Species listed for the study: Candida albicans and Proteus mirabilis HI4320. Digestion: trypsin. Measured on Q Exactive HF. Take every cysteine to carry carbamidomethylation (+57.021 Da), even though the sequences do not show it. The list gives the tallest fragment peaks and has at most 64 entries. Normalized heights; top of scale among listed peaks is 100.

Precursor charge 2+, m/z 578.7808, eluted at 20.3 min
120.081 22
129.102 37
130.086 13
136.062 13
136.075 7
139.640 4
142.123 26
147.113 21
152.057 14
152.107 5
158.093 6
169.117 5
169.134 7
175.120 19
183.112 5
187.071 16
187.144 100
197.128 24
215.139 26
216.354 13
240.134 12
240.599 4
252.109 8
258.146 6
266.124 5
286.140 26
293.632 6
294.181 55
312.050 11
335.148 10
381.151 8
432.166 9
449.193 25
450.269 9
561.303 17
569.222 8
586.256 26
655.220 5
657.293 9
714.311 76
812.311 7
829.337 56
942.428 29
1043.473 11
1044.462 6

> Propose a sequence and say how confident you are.
ITIN[Deamidated]GAHNCR [0.99]

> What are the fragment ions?
158.093 y1-NH3; 175.120 y1; 187.144 a2; 197.128 b2-H2O; 215.139 b2; 252.109 HN internal; 266.124 GAH internal; 286.140 IN[Deamidated]G internal; 335.148 y2; 381.151 N[Deamidated]GAH internal; 432.166 y3-NH3; 449.193 y3; 569.222 y4-NH3; 586.256 y4; 657.293 y5; 714.311 y6; 812.311 y7-NH3; 829.337 y7; 942.428 y8; 1043.473 y9

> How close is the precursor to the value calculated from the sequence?
Theory gives m/z 578.7800; the error is then +1.3 ppm.

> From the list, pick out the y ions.
y1, y2, y3, y4, y5, y6, y7, y8 and y9.